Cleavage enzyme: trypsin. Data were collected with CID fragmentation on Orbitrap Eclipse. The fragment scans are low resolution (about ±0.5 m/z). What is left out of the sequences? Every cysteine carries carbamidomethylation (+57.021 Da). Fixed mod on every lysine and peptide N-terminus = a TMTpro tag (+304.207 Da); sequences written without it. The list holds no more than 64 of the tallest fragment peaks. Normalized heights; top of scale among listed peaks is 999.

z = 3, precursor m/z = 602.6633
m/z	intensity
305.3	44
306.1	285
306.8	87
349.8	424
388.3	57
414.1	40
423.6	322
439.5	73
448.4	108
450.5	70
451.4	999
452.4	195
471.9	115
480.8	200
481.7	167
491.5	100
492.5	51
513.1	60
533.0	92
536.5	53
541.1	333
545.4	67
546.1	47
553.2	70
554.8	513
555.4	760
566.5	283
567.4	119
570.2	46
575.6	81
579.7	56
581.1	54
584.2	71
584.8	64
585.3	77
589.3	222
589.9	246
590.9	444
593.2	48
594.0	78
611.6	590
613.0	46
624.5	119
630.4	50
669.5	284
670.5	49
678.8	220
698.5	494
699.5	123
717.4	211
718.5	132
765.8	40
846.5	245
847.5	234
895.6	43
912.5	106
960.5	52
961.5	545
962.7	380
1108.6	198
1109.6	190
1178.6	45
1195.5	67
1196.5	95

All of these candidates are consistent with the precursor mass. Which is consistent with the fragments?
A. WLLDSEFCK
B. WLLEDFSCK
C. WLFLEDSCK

Candidate B, WLLEDFSCK. Count of matched b and y ions: 7 for A, 15 for B and 9 for C.

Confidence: 99%
Assigned peaks: y1 451.4; y2 611.6; b5 961.5; b6 2+ 554.8; y3 698.5; y3 2+ 349.8; b5 isotope 962.7; y4 2+ 423.6; y2 2+ 306.1; b8-H2O 2+ 669.5; b4 846.5; b7-H2O 2+ 589.3; b8 2+ 678.8; b3 717.4; y5 2+ 480.8; b6 1108.6; y1 isotope 452.4; y5-H2O 2+ 471.9; b1 491.5; b7 1195.5; y6 2+ 545.4; y5 960.5